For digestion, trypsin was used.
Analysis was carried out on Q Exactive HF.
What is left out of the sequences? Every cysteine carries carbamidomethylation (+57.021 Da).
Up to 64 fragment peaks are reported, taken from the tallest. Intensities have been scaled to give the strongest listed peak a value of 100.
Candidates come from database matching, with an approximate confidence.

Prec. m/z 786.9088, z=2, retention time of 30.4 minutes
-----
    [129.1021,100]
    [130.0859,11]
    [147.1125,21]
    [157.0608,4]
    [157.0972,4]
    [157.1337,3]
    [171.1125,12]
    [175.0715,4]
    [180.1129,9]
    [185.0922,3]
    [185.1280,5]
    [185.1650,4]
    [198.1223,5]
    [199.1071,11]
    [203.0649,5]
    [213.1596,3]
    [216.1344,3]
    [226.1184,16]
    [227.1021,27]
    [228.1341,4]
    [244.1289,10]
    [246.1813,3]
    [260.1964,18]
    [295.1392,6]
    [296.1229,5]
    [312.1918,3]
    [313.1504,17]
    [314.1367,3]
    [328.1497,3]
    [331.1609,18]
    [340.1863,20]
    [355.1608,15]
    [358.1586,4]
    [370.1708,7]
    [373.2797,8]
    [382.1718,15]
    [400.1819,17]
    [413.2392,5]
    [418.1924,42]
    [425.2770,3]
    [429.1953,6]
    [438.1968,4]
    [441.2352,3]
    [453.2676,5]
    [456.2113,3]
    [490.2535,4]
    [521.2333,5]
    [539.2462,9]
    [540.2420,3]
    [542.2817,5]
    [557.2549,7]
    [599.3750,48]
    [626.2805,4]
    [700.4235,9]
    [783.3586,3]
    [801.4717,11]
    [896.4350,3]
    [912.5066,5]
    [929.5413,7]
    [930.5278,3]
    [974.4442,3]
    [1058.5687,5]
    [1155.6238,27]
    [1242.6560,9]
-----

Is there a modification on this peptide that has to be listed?
None.

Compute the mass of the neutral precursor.
Result 1571.803 Da; calc: (m/z − 1.00728) × 2.

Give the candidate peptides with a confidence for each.
SDKSPEQTTPEILK
Probability: 0.99

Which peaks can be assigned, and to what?
y1-H2O at 129.1021, y1-NH3 at 130.0859, y1 at 147.1125, internal-SP-CO at 157.0972, internal-TP-CO at 171.1125, a2 at 175.0715, internal-SP at 185.0922, internal-KS-H2O at 198.1223, internal-TP at 199.1071, b2 at 203.0649, internal-KS at 216.1344, internal-PE at 227.1021, internal-DK at 244.1289, y2 at 260.1964, b3-H2O at 313.1504, b3-NH3 at 314.1367, internal-TPE at 328.1497, b3 at 331.1609, internal-PEI at 340.1863, internal-PEQ at 355.1608, y3 at 373.2797, b4-H2O at 400.1819, b4 at 418.1924, internal-TTPE at 429.1953, internal-TPEI at 441.2352, internal-PEIL at 453.2676, internal-PEQT at 456.2113, internal-PEQTT at 557.2549, y5 at 599.3750, b6-H2O at 626.2805, y6 at 700.4235, y7 at 801.4717, y8-NH3 at 912.5066, b9 at 974.4442, y9 at 1058.5687, y10 at 1155.6238, y11 at 1242.6560

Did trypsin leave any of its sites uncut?
After K3; 1 in total.

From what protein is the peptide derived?
Iron-sulfur cluster carrier protein (PMI0648, B4ESY7, Proteus mirabilis), residues 2 to 15.

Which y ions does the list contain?
y1, y2, y3, y5, y6, y7, y9, y10 and y11.